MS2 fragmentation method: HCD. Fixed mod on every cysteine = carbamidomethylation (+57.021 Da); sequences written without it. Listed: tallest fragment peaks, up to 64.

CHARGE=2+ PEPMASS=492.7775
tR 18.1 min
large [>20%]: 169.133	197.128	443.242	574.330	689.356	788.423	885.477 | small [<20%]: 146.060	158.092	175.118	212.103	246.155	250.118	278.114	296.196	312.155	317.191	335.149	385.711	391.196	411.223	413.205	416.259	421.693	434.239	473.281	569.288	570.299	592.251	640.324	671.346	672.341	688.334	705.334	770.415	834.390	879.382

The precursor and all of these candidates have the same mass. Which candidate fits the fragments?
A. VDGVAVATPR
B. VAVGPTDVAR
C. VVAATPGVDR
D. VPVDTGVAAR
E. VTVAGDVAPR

D: VPVDTGVAAR. Matched b and y ions: 3 for A, 5 for B, 3 for C, 14 for D and 3 for E.

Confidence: firm
What each peak is: y1-NH3 = 158.092, a2 = 169.133, y1 = 175.118, b2 = 197.128, y2 = 246.155, b3 = 296.196, int. PVD = 312.155, y3 = 317.191, y8-H2O 2+ = 385.711, b4 = 411.223, int. PVDT = 413.205, y4 = 416.259, y9-H2O 2+ = 434.239, y9 2+ = 443.242, y5 = 473.281, b6 = 569.288, y6 = 574.330, y7-H2O = 671.346, y7 = 689.356, y8-H2O = 770.415, y8 = 788.423, y9 = 885.477